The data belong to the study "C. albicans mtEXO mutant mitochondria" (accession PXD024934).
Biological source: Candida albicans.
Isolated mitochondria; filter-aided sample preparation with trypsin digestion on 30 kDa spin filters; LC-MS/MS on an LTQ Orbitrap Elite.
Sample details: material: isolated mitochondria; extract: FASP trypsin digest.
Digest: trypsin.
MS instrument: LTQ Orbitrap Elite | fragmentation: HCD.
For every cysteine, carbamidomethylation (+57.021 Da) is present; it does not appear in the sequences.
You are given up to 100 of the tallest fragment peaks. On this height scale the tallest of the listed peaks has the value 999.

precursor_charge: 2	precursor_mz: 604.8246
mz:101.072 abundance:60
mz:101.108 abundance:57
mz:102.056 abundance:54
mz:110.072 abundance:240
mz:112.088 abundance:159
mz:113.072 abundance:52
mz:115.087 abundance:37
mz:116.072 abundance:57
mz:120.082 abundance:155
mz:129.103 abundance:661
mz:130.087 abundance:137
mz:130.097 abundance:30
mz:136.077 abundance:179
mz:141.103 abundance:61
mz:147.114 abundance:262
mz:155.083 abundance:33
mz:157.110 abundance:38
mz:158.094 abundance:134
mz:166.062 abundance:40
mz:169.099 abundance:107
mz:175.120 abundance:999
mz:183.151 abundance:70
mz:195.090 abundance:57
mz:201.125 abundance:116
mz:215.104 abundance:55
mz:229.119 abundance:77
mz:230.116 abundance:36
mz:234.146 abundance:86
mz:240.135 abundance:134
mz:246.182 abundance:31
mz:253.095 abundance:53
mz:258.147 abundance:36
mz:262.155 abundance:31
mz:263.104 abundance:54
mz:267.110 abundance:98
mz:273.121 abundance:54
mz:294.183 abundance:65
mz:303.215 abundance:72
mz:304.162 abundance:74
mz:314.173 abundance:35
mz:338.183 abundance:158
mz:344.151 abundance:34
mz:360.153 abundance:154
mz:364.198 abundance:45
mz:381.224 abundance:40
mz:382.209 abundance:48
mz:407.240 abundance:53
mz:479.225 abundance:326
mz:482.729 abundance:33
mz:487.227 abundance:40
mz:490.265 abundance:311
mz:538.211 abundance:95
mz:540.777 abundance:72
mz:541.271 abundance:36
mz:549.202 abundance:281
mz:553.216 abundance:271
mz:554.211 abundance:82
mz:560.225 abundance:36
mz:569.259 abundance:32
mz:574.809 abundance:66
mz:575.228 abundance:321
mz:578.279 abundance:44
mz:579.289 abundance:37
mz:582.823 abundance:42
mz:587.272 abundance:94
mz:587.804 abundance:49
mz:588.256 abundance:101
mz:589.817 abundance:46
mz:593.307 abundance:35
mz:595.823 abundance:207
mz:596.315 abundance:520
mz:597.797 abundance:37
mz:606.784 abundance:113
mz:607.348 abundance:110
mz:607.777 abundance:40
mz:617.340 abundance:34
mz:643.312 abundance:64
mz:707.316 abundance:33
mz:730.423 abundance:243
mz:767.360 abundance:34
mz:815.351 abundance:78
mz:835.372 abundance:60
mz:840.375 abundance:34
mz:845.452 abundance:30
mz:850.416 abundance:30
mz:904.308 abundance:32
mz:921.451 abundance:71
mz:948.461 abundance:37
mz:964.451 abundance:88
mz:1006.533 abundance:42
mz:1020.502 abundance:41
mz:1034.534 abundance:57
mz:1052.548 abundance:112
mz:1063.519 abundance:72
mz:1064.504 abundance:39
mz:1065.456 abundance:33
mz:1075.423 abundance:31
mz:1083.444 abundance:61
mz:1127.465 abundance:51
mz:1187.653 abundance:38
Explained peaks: no ion series assigned
Top hit: unknown
Neutral mass: 1207.635 Da